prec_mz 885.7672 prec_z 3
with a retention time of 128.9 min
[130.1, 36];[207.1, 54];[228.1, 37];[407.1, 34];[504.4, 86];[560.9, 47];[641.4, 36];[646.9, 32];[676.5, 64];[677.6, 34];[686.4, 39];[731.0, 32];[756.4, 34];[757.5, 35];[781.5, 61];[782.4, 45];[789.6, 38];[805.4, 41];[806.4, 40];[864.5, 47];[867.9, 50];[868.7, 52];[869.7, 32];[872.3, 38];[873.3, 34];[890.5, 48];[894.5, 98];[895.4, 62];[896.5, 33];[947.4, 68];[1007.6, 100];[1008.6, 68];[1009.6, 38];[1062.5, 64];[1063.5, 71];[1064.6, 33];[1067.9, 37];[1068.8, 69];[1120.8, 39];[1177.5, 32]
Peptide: AHPDVFNILLQVMDN(deam)GTLTDNNGR
Confidence in the match: 45%
Other contenders: AHPDVFNLLLQVMDN(deam)GTLTDNNGR [45%]
Annotation (top candidate): b9 2+ (504.4), b10 2+ (560.9), y6 (676.5), y6 isotope (677.6), b7 (781.5), y7 (789.6), y8 (890.5), b8 (894.5), b8 isotope (895.4), y9 (947.4), b9 (1007.6), b9 isotope (1008.6), y10 (1062.5), y19 2+ (1068.8), b10 (1120.8), y11 (1177.5)

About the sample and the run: Protein digestion was performed with trypsin. MS instrument: Orbitrap Fusion | fragmentation: HCD. Low-resolution MS/MS; allow 0.5 m/z on fragment masses.